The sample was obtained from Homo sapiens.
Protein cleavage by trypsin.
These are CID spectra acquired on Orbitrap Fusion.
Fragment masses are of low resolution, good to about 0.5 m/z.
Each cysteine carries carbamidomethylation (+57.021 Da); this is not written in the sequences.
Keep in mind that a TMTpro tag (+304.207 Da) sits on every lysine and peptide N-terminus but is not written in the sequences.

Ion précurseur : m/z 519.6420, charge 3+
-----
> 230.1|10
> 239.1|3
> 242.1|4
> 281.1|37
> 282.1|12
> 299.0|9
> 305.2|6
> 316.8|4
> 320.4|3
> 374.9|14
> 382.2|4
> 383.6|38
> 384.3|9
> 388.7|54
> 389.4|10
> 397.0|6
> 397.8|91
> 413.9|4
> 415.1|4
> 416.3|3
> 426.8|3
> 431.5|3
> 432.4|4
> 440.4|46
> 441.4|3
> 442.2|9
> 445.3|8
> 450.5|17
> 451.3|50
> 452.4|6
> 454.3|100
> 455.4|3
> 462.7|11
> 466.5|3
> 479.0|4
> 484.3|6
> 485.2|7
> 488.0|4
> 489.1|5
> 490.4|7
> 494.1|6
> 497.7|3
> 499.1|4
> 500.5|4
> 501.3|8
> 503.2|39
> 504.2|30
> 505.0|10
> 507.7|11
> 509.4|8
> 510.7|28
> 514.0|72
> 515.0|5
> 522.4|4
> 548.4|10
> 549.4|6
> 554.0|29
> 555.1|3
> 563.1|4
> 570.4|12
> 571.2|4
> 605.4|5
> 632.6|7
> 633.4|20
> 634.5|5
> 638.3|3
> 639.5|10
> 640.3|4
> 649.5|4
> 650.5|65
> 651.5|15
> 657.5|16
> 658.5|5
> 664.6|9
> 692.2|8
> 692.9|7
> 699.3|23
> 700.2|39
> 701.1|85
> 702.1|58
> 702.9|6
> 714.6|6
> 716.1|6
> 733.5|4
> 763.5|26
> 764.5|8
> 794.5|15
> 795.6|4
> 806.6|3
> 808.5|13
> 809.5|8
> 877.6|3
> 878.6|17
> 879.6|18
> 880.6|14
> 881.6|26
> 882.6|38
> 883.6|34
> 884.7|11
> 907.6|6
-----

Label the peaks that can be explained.
mz,ion
451.3,y1+ +K
522.4,y2+ +A
650.5,y3+ +Q
763.5,y4+ +L
442.2,b1+ +H
570.4,b2+ +Q
657.5,b3+ +S
794.5,b4+ +H
397.8,b4++
907.6,b5+ +L
454.3,b5++
554.0,b7++ +QA
633.4,y3-NH3+
445.3,b5-H2O++
509.4,b6-H2O++
514.0,p-H2O+++
452.4,y1+ iso1
571.2,b2+ iso1
634.5,y3-NH3+ iso1
651.5,y3+ iso1
658.5,b3+ iso1
764.5,y4+ iso1
795.6,b4+ iso1

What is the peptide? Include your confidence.
HQSHLQAK - very high, 99%